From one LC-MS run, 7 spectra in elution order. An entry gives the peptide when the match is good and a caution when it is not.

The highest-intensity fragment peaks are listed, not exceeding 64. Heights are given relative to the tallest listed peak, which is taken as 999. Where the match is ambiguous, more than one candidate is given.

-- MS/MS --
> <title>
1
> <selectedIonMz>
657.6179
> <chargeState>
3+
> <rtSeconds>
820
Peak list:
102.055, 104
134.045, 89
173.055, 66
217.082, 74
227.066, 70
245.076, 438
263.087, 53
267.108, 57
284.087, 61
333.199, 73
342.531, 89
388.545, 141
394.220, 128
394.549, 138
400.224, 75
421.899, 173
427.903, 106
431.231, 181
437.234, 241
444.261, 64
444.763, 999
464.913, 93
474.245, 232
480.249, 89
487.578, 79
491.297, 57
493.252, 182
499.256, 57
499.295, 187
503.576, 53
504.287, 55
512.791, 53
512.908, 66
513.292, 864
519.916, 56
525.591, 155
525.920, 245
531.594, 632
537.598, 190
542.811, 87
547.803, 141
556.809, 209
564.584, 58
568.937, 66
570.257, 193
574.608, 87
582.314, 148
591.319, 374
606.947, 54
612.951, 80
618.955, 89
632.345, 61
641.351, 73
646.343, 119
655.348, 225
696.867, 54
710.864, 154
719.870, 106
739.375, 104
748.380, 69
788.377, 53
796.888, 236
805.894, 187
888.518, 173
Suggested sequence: (+229.16)-K(+229.16)EGDHSS(+79.97)QEGDED (65%); alternatively (+229.16)-K(+229.16)EGDHS(+79.97)SQEGDED (35%)
Same sequence; the site is what is uncertain.
Ions assigned for the first candidate:
134.045: y1
263.087: y2
888.518: b4
444.763: b4 2+
513.292: b5 2+
556.809: b6 2+
245.076: y2-H2O
504.287: b5-H2O 2+
547.803: b6-H2O 2+
591.319: b7-H3PO4 2+
655.348: b8-H3PO4 2+
719.870: b9-H3PO4 2+
748.380: b10-H3PO4 2+
805.894: b11-H3PO4 2+
173.055: int GD
102.055: immonium E

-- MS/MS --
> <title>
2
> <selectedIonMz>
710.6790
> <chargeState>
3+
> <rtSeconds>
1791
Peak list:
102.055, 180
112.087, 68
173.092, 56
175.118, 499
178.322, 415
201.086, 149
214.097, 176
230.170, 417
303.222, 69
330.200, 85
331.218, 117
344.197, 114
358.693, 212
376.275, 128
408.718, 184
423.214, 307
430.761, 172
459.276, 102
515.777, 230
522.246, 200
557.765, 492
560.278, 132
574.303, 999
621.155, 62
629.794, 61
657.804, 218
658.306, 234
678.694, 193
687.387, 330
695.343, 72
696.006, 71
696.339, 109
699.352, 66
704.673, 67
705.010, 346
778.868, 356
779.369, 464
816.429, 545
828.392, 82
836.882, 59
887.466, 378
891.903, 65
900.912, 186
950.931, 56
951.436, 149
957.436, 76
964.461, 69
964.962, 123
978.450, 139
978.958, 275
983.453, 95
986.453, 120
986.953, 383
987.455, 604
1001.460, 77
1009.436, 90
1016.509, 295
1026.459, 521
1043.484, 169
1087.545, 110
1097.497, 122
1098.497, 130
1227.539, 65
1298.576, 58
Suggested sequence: (+229.16)-TQDIEAEAS(-18.01)EERQQER (85%)
Ions assigned:
175.118: y1
560.278: y4
358.693: y5 2+
423.214: y6 2+
1043.484: y8
522.246: y8 2+
557.765: y9 2+
657.804: y11 2+
778.868: y13 2+
331.218: b1
459.276: b2
574.303: b3
687.387: b4
816.429: b5
887.466: b6
1016.509: b7
1087.545: b8
978.450: b15 2+
699.352: y5-NH3
828.392: y6-NH3
957.436: y7-NH3
1026.459: y8-NH3
1097.497: y9-NH3
891.903: y15-NH3 2+
303.222: a1
704.673: p-H2O 3+
705.010: p-NH3 3+
173.092: int EA-CO
201.086: int EA
102.055: immonium E
112.087: immonium R-NH3
230.170: tag ion
658.306: y11 2+ isotope
779.369: y13 2+ isotope
978.958: b15 2+ isotope
1098.497: y9-NH3 isotope

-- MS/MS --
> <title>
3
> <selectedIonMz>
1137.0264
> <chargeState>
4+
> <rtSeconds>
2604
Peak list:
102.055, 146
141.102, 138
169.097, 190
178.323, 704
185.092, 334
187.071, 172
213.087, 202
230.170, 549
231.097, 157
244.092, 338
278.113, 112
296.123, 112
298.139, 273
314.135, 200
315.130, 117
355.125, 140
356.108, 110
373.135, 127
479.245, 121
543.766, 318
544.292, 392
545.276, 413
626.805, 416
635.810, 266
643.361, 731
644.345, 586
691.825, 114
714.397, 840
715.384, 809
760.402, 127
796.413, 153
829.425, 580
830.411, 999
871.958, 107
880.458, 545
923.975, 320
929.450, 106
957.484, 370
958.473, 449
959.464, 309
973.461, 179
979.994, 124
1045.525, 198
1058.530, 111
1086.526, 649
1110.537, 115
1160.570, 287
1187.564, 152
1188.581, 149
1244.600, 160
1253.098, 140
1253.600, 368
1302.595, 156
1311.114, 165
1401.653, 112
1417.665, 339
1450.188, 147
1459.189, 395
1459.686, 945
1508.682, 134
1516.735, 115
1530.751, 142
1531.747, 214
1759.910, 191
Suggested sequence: (+229.16)-QADVADQQTTELPAENGETENQSPASEEEK(+229.16)EAK(+229.16)S(+79.97)D via the M+2 peak (75%); alternatively (+229.16)-QADVADQQTTELPAENGETENQSPAS(+79.97)EEEK(+229.16)EAK(+229.16)SD via the M+2 peak (10%)
Same sequence; the site is what is uncertain.
Ions assigned for the first candidate:
929.450: y12 2+
544.292: b3
643.361: b4
714.397: b5
829.425: b6
957.484: b7
760.402: y5-H3PO4
796.413: y10-H3PO4 2+
1759.910: y12-H3PO4
880.458: y12-H3PO4 2+
923.975: y13-H3PO4 2+
1253.098: y19-H3PO4 2+
298.139: int PAE
315.130: int ADQ
102.055: immonium E
230.170: tag ion
1253.600: y19-H3PO4 2+ isotope

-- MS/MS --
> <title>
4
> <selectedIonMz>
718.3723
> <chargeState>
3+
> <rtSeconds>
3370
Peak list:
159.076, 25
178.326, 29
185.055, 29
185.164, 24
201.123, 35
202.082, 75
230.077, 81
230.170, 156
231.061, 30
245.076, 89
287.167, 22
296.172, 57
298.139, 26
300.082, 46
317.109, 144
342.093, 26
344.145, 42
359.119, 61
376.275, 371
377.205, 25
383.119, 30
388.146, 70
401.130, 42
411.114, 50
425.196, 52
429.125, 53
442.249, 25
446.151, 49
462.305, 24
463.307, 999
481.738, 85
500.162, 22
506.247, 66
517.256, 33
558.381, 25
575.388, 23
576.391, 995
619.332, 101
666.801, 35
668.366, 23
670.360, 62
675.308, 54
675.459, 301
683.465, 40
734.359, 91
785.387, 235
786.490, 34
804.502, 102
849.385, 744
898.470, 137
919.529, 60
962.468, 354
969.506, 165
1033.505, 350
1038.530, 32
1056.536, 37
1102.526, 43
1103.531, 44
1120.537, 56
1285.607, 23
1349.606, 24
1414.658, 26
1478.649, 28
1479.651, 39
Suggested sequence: (+229.16)-M(+15.99)EIDDLASNVET(+27.99)VSK(+229.16) (85%)
Ions assigned:
376.275: y1
463.307: y2
919.529: y6
377.205: b1
506.247: b2
619.332: b3
734.359: b4
849.385: b5
962.468: b6
1033.505: b7
1120.537: b8
442.249: b2-CH4SO
670.360: b4-CH4SO
785.387: b5-CH4SO
898.470: b6-CH4SO
969.506: b7-CH4SO
1056.536: b8-CH4SO
1102.526: b8-H2O
159.076: int AS
202.082: int SN
231.061: int DD
344.145: int IDD
230.170: tag ion
1103.531: b8-H2O isotope

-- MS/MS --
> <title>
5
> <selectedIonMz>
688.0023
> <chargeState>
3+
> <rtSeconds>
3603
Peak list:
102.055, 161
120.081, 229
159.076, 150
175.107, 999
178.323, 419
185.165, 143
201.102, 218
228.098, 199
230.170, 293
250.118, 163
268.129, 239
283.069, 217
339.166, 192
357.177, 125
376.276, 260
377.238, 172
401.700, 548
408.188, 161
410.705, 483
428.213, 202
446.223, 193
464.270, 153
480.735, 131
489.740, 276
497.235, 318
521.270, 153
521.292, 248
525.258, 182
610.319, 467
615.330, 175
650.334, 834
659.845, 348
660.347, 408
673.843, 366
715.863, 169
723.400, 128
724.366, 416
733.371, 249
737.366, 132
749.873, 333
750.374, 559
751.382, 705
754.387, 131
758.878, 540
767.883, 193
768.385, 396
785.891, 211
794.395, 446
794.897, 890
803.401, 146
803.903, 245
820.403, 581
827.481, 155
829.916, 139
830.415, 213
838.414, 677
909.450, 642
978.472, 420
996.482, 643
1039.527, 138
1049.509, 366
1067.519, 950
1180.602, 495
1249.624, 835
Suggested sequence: (+229.16)-FSGETSASALS(+79.97)PTSAAIVG (95%); alternatively (+229.16)-FSGETSASALSPT(+79.97)SAAIVG (5%)
Same sequence; the site is what is uncertain.
Ions assigned for the first candidate:
175.107: y2
377.238: b1
464.270: b2
521.292: b3
650.334: b4
751.382: b5
838.414: b6
909.450: b7
996.482: b8
1067.519: b9
1180.602: b10
733.371: b5-H2O
820.403: b6-H2O
978.472: b8-H2O
1049.509: b9-H2O
1249.624: b11-H3PO4
1039.527: a9
159.076: int SA
357.177: int PTSA
428.213: int PTSAA
102.055: immonium E
120.081: immonium F
230.170: tag ion

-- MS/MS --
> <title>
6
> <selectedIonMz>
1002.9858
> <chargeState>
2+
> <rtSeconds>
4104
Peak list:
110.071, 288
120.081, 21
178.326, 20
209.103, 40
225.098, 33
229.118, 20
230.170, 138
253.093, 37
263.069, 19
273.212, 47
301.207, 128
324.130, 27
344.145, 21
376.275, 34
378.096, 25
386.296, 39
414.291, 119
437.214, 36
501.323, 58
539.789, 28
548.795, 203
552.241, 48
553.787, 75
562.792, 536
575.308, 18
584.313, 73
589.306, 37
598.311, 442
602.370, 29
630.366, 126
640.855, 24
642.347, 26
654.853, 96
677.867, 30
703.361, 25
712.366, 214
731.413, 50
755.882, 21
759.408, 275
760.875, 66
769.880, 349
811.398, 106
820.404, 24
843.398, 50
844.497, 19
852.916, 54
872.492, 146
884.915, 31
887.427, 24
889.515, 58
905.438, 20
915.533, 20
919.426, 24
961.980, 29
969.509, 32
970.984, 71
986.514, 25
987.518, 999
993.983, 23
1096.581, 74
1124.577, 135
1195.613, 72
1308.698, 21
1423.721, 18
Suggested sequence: (+229.16)-AISEELDHALN(+0.98)DM(+15.99)TSI (99%)
Ions assigned:
301.207: b1
414.291: b2
501.323: b3
630.366: b4
759.408: b5
872.492: b6
987.518: b7
1124.577: b8
562.792: b8 2+
1195.613: b9
598.311: b9 2+
1308.698: b10
654.853: b10 2+
1423.721: b11
712.366: b11 2+
769.880: b12 2+
843.398: b13 2+
969.509: b7-H2O
553.787: b8-H2O 2+
589.306: b9-H2O 2+
703.361: b11-H2O 2+
760.875: b12-H2O 2+
884.915: b14-H2O 2+
273.212: a1
386.296: a2
602.370: a4
731.413: a5
844.497: a6
1096.581: a8
970.984: p-CH4SO 2+
993.983: p-H2O 2+
209.103: int HA
225.098: int DH-CO
229.118: int LD
253.093: int DH
263.069: int DM(+15.99)
324.130: int DHA
344.145: int LN(+0.98)D
378.096: int N(+0.98)DM(+15.99)
437.214: int LDHA
110.071: immonium H
230.170: tag ion

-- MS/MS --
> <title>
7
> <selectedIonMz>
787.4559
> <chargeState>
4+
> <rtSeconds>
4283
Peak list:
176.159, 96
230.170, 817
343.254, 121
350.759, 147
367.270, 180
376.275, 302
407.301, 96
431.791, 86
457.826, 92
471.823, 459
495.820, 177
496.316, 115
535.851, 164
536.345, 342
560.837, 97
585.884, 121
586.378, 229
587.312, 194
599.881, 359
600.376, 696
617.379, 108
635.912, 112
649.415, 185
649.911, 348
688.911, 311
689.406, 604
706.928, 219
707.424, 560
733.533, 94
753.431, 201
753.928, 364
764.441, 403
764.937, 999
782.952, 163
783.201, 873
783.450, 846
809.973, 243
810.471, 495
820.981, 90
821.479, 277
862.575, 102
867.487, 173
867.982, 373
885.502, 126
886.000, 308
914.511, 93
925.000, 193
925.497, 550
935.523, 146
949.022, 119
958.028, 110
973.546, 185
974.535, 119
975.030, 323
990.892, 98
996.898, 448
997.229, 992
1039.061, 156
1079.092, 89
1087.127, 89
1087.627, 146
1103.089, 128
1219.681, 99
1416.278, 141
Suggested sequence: (+229.16)-IK(+229.16)LEQQ(+0.98)VDDLEGSLEQEK(+229.16)K(+229.16) (40%); alternatively (+229.16)-IK(+229.16)LEQQVDDLEGSLEQEK(+229.16)K(+229.16) via the M+1 peak (25%); alternatively (+229.16)-IK(+229.16)LEQ(+0.98)QVDDLEGSLEQEK(+229.16)K(+229.16) (20%)
Ions assigned for the first candidate:
376.275: y1
733.533: y2
367.270: y2 2+
862.575: y3
431.791: y3 2+
495.820: y4 2+
688.911: y8 2+
753.431: y9 2+
809.973: y10 2+
867.487: y11 2+
925.000: y12 2+
974.535: y13 2+
1039.061: y14 2+
1103.089: y15 2+
935.523: y18 3+
343.254: b1
350.759: b2 2+
407.301: b3 2+
471.823: b4 2+
535.851: b5 2+
600.376: b6 2+
649.911: b7 2+
707.424: b8 2+
764.937: b9 2+
821.479: b10 2+
886.000: b11 2+
914.511: b12 2+
958.028: b13 2+
1079.092: b15 2+
949.022: b13-H2O 2+
782.952: p-H2O 4+
783.201: p-NH3 4+
230.170: tag ion
753.928: y9 2+ isotope
783.450: p-NH3 4+ isotope

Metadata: Taxon: Mus musculus. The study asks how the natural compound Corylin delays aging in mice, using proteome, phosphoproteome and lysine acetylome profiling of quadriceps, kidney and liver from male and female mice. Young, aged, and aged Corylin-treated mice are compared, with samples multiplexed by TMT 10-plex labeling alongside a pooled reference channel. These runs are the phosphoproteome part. Protease for the digest: trypsin. The experiment used Orbitrap Fusion Lumos as its mass spectrometer.